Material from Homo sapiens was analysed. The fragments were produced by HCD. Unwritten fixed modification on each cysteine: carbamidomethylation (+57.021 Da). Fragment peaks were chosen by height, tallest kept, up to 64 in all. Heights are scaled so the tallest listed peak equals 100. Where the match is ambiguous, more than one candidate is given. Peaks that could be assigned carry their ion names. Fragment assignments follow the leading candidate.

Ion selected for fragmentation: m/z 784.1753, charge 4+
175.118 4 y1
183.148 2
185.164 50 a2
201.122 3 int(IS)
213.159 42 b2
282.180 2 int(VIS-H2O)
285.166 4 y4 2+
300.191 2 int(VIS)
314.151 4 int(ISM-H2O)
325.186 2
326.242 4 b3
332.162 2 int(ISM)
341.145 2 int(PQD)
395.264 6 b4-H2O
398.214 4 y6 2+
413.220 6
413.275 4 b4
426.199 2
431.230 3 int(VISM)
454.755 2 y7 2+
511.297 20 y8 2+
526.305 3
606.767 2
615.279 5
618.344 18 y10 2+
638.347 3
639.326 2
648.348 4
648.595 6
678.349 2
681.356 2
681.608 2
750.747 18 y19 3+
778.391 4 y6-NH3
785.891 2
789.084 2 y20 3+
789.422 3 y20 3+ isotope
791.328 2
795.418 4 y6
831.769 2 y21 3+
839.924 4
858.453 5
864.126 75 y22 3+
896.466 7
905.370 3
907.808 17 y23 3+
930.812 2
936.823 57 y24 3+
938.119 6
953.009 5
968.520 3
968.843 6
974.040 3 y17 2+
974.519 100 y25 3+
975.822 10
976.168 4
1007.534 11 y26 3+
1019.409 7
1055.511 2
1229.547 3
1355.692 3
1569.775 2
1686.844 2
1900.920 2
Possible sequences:
1. IVISMPQDFRPVSSIIDVDILPETHRR: near certain, 99%
Error: -1.1 ppm
Matched intensity: 80%
Species: Homo sapiens
Measured neutral mass: 3132.672 Da
Stretches of unproven order: F9-R10, P11-D17, V18-D19, P22-E23, T24-R26